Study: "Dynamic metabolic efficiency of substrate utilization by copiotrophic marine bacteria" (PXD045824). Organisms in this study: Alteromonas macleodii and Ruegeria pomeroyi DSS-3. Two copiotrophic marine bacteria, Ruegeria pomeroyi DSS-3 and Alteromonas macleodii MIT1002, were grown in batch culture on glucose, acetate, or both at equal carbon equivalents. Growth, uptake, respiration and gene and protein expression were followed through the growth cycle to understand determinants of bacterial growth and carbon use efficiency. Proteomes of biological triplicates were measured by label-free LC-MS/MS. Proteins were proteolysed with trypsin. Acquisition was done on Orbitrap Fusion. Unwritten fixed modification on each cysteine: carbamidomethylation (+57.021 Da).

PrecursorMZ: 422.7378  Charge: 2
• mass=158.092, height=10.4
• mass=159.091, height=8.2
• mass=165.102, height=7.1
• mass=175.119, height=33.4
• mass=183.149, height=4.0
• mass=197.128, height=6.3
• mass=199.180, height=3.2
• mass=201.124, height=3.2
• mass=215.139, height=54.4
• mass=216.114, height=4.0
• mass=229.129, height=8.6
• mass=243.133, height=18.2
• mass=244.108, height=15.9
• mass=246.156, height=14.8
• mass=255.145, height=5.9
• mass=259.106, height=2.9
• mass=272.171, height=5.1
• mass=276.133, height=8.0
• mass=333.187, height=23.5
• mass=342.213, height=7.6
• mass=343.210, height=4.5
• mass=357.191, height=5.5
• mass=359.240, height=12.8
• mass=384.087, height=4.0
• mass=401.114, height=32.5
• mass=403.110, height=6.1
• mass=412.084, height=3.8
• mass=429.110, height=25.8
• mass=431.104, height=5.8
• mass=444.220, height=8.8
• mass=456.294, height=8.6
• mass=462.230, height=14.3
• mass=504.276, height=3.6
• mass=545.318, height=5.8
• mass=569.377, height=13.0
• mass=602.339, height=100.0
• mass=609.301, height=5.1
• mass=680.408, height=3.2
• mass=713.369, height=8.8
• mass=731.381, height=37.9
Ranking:
#1 LEGWLAR - 99%
PTMs: none
Monoisotopic mass: 843.4603 Da
Share of listed intensity explained: 62%
Bonds covered: 6 of 6
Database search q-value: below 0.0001
Measured neutral mass: 843.461 Da
Order not shown by the fragments: none
Assigned peaks:
158.092	y1-NH3
159.091	immonium W
175.119	y1
215.139	a2
216.114	int GW-CO
229.129	y2-NH3
243.133	b2
244.108	int GW
246.156	y2
342.213	y3-NH3
357.191	y6-H2O 2+
359.240	y3
545.318	y4
602.339	y5
713.369	y6-H2O
731.381	y6